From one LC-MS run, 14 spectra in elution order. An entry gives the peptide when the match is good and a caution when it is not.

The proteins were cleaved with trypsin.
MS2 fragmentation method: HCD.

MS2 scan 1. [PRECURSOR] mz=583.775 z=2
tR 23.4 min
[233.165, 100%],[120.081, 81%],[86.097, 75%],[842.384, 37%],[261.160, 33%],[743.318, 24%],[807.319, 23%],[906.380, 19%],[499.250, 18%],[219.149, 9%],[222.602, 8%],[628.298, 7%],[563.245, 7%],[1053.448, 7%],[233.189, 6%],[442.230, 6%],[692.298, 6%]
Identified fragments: [(563.245, "y5"), (692.298, "y6 +E"), (807.319, "y7 +D"), (906.380, "y8 +V"), (1053.448, "y9 +F"), (261.160, "b2 +IF"), (442.230, "y4-CH4SO"), (499.250, "y5-CH4SO"), (743.318, "y7-CH4SO"), (842.384, "y8-CH4SO"), (233.165, "a2"), (86.097, "Imm-L/I"), (120.081, "Imm-F")]
Best match: IFVDEGPS[+27.9949]M[+15.9949]K 0.85
Monoisotopic mass: 1165.5325 Da
Bond coverage: 5 of 9
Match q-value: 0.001
Precursor neutral mass: 1165.535 Da

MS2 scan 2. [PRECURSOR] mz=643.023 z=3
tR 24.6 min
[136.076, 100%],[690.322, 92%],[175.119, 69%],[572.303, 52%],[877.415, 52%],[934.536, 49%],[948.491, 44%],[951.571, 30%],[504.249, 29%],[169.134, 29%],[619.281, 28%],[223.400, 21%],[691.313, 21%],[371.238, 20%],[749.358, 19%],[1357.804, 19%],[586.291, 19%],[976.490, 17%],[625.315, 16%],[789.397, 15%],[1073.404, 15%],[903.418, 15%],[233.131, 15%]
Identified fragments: [(175.119, "y1 +R"), (371.238, "y3 +PV"), (951.571, "y8"), (586.291, "b6"), (749.358, "b7 +Y"), (877.415, "b8 +Q"), (976.490, "b9 +V"), (934.536, "y8-NH3"), (948.491, "a9"), (136.076, "Imm-Y")]
Best match: [+27.9949]-RVGGSTYQVPVEVRPVR 0.25; or RVGGS[+27.9949]TYQVPVEVRPVR 0.05; or RVGGST[+27.9949]YQVPVEVRPVR 0.05
The doubt is over which residue is modified.
Precursor neutral mass: 1926.047 Da

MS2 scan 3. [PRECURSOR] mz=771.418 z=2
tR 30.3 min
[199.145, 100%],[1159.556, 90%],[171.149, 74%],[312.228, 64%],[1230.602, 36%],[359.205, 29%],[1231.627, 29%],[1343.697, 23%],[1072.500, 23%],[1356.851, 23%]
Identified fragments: [(359.205, "y3 +SPR"), (1159.556, "y11"), (1230.602, "y12 +A"), (1343.697, "y13 +L"), (199.145, "b2 +VV"), (312.228, "b3 +L"), (171.149, "a2")]
Best match: VVLAS[+27.9949]NGSQVTVSPR 0.15; or VVLASNGS[+27.9949]QVTVSPR 0.10; or VVLASNGSQVT[+27.9949]VSPR 0.10
The doubt is over which residue is modified.
Precursor neutral mass: 1540.821 Da

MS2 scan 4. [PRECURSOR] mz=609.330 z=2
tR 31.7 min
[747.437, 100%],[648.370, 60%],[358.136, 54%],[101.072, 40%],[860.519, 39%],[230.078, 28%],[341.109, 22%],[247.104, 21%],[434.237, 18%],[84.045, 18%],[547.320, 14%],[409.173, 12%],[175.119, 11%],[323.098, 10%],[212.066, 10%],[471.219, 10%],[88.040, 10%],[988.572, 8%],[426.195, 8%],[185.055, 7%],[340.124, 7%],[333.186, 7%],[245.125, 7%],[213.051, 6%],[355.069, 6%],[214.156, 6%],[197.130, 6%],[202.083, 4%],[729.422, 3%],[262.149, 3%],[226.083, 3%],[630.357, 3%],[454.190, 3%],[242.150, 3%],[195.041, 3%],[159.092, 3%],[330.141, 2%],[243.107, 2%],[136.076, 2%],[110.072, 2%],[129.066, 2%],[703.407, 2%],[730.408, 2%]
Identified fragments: [(175.119, "y1 +R"), (262.149, "y2 +S"), (333.186, "y3 +A"), (434.237, "y4 +T"), (547.320, "y5 +L"), (648.370, "y6 +T"), (747.437, "y7 +V"), (860.519, "y8 +L"), (988.572, "y9 +Q"), (230.078, "b2 +NN[+0.9840]"), (358.136, "b3 +Q"), (471.219, "b4 +L"), (245.125, "y2-NH3"), (630.357, "y6-H2O"), (729.422, "y7-H2O"), (730.408, "y7-NH3"), (212.066, "b2-H2O"), (213.051, "b2-NH3"), (340.124, "b3-H2O"), (341.109, "b3-NH3"), (454.190, "b4-NH3"), (202.083, "a2"), (330.141, "a3"), (214.156, "internal QL-CO"), (242.150, "internal QL"), (84.045, "Imm-Q-NH3"), (101.072, "Imm-Q")]
Best match: NN[+0.9840]QLVTLTASR 0.50; or N[+0.9840]NQLVTLTASR 0.45
The doubt is over which residue is modified.
Precursor neutral mass: 1216.645 Da

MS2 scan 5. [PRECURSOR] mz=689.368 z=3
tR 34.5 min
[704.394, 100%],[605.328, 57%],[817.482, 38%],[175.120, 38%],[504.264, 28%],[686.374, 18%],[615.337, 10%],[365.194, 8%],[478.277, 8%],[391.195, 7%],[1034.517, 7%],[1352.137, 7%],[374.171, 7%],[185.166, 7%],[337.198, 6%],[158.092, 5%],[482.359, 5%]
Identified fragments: [(175.120, "y1 +R"), (391.195, "y3 +TD"), (605.328, "y5 +TI"), (704.394, "y6 +V"), (817.482, "y7 +I"), (365.194, "b4"), (478.277, "b5 +I"), (615.337, "b6 +H"), (686.374, "b7 +A"), (1034.517, "b10 +SFN"), (158.092, "y1-NH3"), (374.171, "y3-NH3"), (337.198, "a4")]
Best match: GVAHIHASFNNTIVTITDR 0.99
Monoisotopic mass: 2065.0705 Da
Bond coverage: 10 of 18
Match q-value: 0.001
Precursor neutral mass: 2065.082 Da

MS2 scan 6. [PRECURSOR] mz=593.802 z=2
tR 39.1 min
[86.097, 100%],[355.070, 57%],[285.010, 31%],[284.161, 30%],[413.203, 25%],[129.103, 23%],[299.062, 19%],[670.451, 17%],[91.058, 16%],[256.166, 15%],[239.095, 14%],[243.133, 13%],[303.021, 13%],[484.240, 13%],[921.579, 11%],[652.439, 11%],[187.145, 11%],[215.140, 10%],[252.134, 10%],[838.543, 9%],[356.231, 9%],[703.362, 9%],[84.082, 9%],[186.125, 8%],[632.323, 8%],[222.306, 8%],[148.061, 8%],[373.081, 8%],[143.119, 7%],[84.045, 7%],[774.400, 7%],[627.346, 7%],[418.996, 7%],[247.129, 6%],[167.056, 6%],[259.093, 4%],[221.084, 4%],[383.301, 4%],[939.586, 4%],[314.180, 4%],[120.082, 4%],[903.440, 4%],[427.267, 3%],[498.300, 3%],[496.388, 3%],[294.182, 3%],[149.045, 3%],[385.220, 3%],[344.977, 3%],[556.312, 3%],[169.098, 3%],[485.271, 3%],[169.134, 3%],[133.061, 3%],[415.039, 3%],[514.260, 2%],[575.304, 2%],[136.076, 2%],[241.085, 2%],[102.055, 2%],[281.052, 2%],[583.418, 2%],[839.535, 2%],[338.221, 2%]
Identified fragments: [(148.061, "y1 +E"), (575.304, "y5"), (632.323, "y6 +G"), (703.362, "y7 +A"), (774.400, "y8 +A"), (903.440, "y9 +E"), (284.161, "b3 +[+27.9949]-AAI"), (413.203, "b4 +E"), (484.240, "b5 +A"), (259.093, "y2-H2O"), (256.166, "a3"), (314.180, "internal AGGK"), (356.231, "internal GGKI"), (84.045, "Imm-E-H2O"), (84.082, "Imm-K-NH3"), (86.097, "Imm-L/I"), (102.055, "Imm-E")]
Best match: [+27.9949]-AAIEAAGGKIEE 0.90
Monoisotopic mass: 1185.5877 Da
Bond coverage: 6 of 11
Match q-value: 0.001
Precursor neutral mass: 1185.589 Da

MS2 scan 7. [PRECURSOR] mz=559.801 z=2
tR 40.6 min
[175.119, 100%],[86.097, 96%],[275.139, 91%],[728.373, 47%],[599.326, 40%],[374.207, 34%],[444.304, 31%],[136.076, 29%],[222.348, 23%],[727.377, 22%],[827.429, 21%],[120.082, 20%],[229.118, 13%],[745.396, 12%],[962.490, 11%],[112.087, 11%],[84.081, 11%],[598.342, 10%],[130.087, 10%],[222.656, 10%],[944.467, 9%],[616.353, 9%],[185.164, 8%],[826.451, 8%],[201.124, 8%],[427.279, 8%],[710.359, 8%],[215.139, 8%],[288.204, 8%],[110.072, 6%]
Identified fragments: [(175.119, "y1 +R"), (444.304, "y3 +LR"), (616.353, "y5 +GD"), (745.396, "y6 +E"), (275.139, "b2 +[+27.9949]-FV"), (374.207, "b3 +V"), (427.279, "y3-NH3"), (598.342, "y5-H2O"), (599.326, "y5-NH3"), (728.373, "y6-NH3"), (826.451, "y7-H2O"), (201.124, "internal VE-CO"), (229.118, "internal VE"), (86.097, "Imm-L/I"), (112.087, "Imm-R-NH3"), (120.082, "Imm-F")]
Best match: [+27.9949]-FVVEGDLRR 0.85
Monoisotopic mass: 1117.5880 Da
Bond coverage: 5 of 8
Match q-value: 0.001
Precursor neutral mass: 1117.587 Da

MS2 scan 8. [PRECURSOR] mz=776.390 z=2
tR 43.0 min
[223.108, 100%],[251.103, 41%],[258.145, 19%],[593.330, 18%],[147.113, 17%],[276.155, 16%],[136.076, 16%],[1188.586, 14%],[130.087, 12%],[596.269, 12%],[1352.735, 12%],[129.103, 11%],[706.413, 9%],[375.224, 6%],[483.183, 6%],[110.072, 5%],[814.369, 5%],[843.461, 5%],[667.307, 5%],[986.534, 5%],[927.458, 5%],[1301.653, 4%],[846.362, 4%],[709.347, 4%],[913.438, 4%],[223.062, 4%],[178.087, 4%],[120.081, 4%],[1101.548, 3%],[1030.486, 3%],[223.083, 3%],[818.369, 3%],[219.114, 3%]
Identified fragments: [(147.113, "y1 +K"), (276.155, "y2 +E"), (375.224, "y3 +V"), (593.330, "y5 +AF"), (706.413, "y6 +I"), (843.461, "y7 +H"), (986.534, "y8 +E[+14.0157]"), (1101.548, "y9 +D"), (1188.586, "y10 +S"), (251.103, "b2 +SY"), (846.362, "b7"), (1030.486, "b9 +IA"), (129.103, "y1-H2O"), (130.087, "y1-NH3"), (258.145, "y2-H2O"), (223.108, "a2"), (818.369, "a7"), (219.114, "internal AF"), (483.183, "internal SDE[+14.0157]H"), (110.072, "Imm-H"), (120.081, "Imm-F"), (136.076, "Imm-Y")]
Best match: SYLSDE[+14.0157]HIAFVEK 0.90
Monoisotopic mass: 1550.7617 Da
Bond coverage: 11 of 12
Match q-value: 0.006
Precursor neutral mass: 1550.765 Da

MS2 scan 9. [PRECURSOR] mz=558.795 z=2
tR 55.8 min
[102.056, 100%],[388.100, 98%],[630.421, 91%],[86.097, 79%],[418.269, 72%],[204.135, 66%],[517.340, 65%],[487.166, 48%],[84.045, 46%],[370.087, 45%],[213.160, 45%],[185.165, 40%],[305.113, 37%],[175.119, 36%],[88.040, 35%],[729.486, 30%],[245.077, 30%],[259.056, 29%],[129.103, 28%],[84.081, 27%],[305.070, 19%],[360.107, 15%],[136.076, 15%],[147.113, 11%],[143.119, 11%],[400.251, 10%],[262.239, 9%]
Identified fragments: [(147.113, "y1 +K"), (204.135, "y2 +G"), (418.269, "y4 +LT"), (517.340, "y5 +V"), (630.421, "y6 +I"), (729.486, "y7 +V"), (259.056, "b2 +[+27.9949]-DD"), (388.100, "b3 +E"), (487.166, "b4 +V"), (129.103, "y1-H2O"), (400.251, "y4-H2O"), (370.087, "b3-H2O"), (360.107, "a3"), (185.165, "internal VI-CO"), (213.160, "internal VI"), (245.077, "internal DE"), (84.045, "Imm-E-H2O"), (84.081, "Imm-K-NH3"), (86.097, "Imm-L/I"), (88.040, "Imm-D"), (102.056, "Imm-E")]
Best match: [+27.9949]-DDEVIVLTGK 0.85
Monoisotopic mass: 1115.5710 Da
Bond coverage: 7 of 9
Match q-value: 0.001
Precursor neutral mass: 1115.575 Da

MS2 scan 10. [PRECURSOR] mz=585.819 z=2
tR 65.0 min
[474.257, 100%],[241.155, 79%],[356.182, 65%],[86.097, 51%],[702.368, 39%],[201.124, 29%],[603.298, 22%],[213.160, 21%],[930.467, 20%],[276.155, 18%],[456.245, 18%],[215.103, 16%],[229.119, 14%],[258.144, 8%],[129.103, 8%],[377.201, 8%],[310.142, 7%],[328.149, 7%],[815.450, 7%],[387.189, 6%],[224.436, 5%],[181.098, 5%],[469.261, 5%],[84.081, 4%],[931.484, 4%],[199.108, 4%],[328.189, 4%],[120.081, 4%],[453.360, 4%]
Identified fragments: [(276.155, "y2 +EK"), (377.201, "y3 +T"), (474.257, "y4 +P"), (603.298, "y5 +E"), (702.368, "y6 +V"), (815.450, "y7 +I"), (930.467, "y8 +D"), (241.155, "b2 +[+27.9949]-LV"), (356.182, "b3 +D"), (469.261, "b4 +I"), (129.103, "y1-H2O"), (258.144, "y2-H2O"), (456.245, "y4-H2O"), (213.160, "a2"), (328.189, "a3"), (181.098, "internal PT-H2O"), (199.108, "internal PT"), (201.124, "internal DI-CO"), (215.103, "internal VD"), (229.119, "internal DI"), (310.142, "internal EPT-H2O"), (328.149, "internal EPT"), (84.081, "Imm-K-NH3"), (86.097, "Imm-L/I")]
Best match: [+27.9949]-LVDIVEPTEK 0.90
Monoisotopic mass: 1169.6180 Da
Bond coverage: 7 of 9
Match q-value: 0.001
Precursor neutral mass: 1169.623 Da

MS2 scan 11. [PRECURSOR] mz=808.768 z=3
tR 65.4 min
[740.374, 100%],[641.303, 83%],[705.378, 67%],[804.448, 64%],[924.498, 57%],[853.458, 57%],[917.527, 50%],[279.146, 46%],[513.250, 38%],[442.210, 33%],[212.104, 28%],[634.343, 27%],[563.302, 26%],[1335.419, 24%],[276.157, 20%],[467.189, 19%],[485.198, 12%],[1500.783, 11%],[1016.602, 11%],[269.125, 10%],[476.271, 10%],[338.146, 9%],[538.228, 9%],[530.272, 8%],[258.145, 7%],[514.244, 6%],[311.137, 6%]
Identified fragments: [(276.157, "y2 +EK"), (476.271, "y4 +TV"), (563.302, "y5 +S"), (634.343, "y6 +A"), (705.378, "y7 +A"), (804.448, "y8 +V"), (917.527, "y9 +L"), (1016.602, "y10 +V"), (1500.783, "y15"), (279.146, "b2 +[+27.9949]-HI"), (442.210, "b3 +Y"), (513.250, "b4 +A"), (641.303, "b5 +Q"), (740.374, "b6 +V"), (853.458, "b7 +I"), (924.498, "b8 +A"), (258.145, "y2-H2O"), (212.104, "internal PN"), (269.125, "internal PNG"), (485.198, "internal PNGSE")]
Best match: [+27.9949]-HIYAQVIAPNGSEVLVAASTVEK 0.85
Monoisotopic mass: 2423.2696 Da
Bond coverage: 15 of 22
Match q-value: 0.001
Precursor neutral mass: 2423.282 Da

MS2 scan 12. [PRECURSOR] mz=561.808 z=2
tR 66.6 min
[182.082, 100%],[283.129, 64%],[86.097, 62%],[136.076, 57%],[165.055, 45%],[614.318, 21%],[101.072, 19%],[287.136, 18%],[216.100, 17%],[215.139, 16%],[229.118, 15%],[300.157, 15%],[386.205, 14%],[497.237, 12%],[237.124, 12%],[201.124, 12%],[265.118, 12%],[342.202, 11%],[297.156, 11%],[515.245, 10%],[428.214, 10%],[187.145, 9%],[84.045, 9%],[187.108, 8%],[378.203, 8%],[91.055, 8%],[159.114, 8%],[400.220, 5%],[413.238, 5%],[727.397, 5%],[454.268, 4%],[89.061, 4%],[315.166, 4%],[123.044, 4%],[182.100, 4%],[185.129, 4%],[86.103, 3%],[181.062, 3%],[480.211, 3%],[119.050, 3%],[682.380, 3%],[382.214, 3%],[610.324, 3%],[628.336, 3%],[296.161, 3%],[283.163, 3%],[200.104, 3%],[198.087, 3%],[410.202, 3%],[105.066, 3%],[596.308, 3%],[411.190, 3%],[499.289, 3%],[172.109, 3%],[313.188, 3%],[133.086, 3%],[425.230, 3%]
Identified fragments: [(182.082, "y1 +Y"), (283.129, "y2 +T"), (187.108, "b2 +VS"), (315.166, "b3 +Q"), (386.205, "b4 +A"), (499.289, "b5 +L"), (614.318, "b6 +D"), (727.397, "b7 +I"), (265.118, "y2-H2O"), (378.203, "y3-H2O"), (297.156, "b3-H2O"), (596.308, "b6-H2O"), (159.114, "a2"), (172.109, "internal QA-CO"), (185.129, "internal AL"), (187.145, "internal LT-CO"), (198.087, "internal SQ-H2O"), (200.104, "internal QA"), (201.124, "internal LD-CO"), (215.139, "internal LT"), (216.100, "internal SQ"), (229.118, "internal LD"), (287.136, "internal SQA"), (300.157, "internal ALD"), (313.188, "internal QAL"), (342.202, "internal LDI"), (400.220, "internal SQAL"), (413.238, "internal ALDI"), (428.214, "internal QALD"), (84.045, "Imm-Q-NH3"), (86.097, "Imm-L/I"), (101.072, "Imm-Q"), (136.076, "Imm-Y")]
Best match: VSQALDILTY 0.99
Monoisotopic mass: 1121.5968 Da
Bond coverage: 8 of 9
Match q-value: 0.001
Precursor neutral mass: 1121.601 Da

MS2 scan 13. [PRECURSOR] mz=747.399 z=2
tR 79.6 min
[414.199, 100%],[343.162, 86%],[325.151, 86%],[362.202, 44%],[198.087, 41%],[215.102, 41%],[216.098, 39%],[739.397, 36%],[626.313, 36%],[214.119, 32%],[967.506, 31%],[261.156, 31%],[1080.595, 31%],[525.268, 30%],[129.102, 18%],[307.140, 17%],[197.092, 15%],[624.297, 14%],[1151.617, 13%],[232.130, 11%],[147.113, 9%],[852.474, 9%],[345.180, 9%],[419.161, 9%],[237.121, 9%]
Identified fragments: [(147.113, "y1 +K"), (261.156, "y2 +N"), (362.202, "y3 +T"), (525.268, "y4 +Y"), (626.313, "y5 +T"), (739.397, "y6 +L"), (852.474, "y7 +I"), (967.506, "y8 +D"), (1080.595, "y9 +L"), (1151.617, "y10 +A"), (215.102, "b2 +[+27.9949]-VS"), (343.162, "b3 +Q"), (414.199, "b4 +A"), (129.102, "y1-H2O"), (345.180, "y3-NH3"), (197.092, "b2-H2O"), (325.151, "b3-H2O"), (624.297, "b6-H2O"), (198.087, "internal SQ-H2O"), (216.098, "internal SQ")]
Best match: [+27.9949]-VSQALDILTYTNK 0.75; or VS[+27.9949]QALDILTYTNK 0.15
The doubt is over which residue is modified.
Precursor neutral mass: 1492.783 Da

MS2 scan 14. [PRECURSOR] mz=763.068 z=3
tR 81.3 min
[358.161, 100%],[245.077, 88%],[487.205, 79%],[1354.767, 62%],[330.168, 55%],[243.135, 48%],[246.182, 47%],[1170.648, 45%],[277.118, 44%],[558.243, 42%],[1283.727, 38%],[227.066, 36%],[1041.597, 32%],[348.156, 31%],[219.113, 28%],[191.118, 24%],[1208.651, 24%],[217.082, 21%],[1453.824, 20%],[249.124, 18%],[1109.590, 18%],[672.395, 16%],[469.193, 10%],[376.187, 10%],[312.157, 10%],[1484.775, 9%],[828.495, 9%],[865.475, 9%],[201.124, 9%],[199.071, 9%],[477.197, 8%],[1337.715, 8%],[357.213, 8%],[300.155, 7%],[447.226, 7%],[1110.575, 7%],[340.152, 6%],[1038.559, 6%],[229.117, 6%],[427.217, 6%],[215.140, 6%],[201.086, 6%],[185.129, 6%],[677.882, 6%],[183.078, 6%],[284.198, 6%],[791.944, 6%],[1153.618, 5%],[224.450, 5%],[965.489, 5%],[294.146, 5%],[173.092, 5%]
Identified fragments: [(246.182, "y2 +VK"), (672.395, "y6"), (828.495, "y7 +R"), (1041.597, "y9 +NV"), (1170.648, "y10 +E"), (1283.727, "y11 +L"), (1354.767, "y12 +A"), (677.882, "y12^2+"), (1453.824, "y13 +V"), (791.944, "y14^2+ +E"), (865.475, "y15^2+ +F"), (245.077, "b2 +[+27.9949]-SE"), (358.161, "b3 +L"), (487.205, "b4 +E"), (558.243, "b5 +A"), (357.213, "y3-H2O"), (1153.618, "y10-NH3"), (227.066, "b2-H2O"), (340.152, "b3-H2O"), (469.193, "b4-H2O"), (217.082, "a2"), (330.168, "a3"), (173.092, "internal EA-CO"), (183.078, "internal EA-H2O"), (185.129, "internal AL"), (191.118, "internal AF-CO"), (201.086, "internal EA"), (201.124, "internal TV"), (215.140, "internal EL-CO"), (219.113, "internal AF"), (229.117, "internal EV"), (243.135, "internal EL"), (249.124, "internal FE-CO"), (277.118, "internal FE"), (284.198, "internal VAL"), (300.155, "internal EVA"), (348.156, "internal EAF"), (376.187, "internal FEV"), (427.217, "internal PTVE"), (447.226, "internal AFEV"), (477.197, "internal EAFE")]
Best match: [+27.9949]-SELEAFEVALENVRPTVEVK 0.85
Monoisotopic mass: 2286.1743 Da
Bond coverage: 13 of 19
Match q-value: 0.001
Precursor neutral mass: 2286.182 Da